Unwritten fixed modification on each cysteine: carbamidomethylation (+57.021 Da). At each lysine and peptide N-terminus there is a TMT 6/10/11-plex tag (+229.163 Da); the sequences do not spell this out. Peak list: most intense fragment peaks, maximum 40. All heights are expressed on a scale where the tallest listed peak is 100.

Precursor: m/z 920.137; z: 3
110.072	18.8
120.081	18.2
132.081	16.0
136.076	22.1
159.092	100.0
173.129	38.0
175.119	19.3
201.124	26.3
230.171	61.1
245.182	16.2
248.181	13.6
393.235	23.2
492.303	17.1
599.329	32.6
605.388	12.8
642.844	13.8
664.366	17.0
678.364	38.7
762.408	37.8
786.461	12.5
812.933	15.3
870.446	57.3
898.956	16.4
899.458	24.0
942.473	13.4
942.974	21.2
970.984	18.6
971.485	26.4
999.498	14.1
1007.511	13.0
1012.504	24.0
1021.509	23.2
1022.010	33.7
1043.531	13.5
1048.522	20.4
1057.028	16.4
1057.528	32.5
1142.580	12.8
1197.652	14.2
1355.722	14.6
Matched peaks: 159.092 -> immonium W; 230.171 -> intact tag; 870.446 -> b14^2; 678.364 -> b10^2; 173.129 -> int TV-28; 762.408 -> b12^2; 1022.010 -> b18^2+i; 599.329 -> b8^2; 1057.528 -> b19^2+i; 971.485 -> b17^2+i; 201.124 -> int TV; 899.458 -> b15^2+i; 1012.504 -> b18-18^2; 1021.509 -> b18^2; 393.235 -> b1; 136.076 -> immonium Y; 942.974 -> b16^2+i; 1048.522 -> b19-17^2; 970.984 -> b17^2; 492.303 -> b2; 898.956 -> b15^2; 1057.028 -> b19^2; 812.933 -> b13^2; 1355.722 -> b10; 1197.652 -> b8; 642.844 -> b9^2; 942.473 -> b16^2; 605.388 -> b3
Likeliest peptide: YVLTGRYDSAPATDGSGTALGWTVA
Confidence in the match: 99%
Modified residues: only the fixed ones
Molecular formula: C120[13C]4H189N30[15N]O40
Theoretical neutral mass: 2757.3813 Da
Matched intensity: 81%
Bonds covered: 14 of 24
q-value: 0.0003
From protein: Streptavidin (P22629)
Location: 78-102
Species: Streptomyces avidinii
Neutral mass: 2757.389 Da

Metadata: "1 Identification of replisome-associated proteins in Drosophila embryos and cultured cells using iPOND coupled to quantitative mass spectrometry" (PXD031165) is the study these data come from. Sample organism: Drosophila melanogaster. Proteolytic enzyme: trypsin. The fragmentation method was HCD.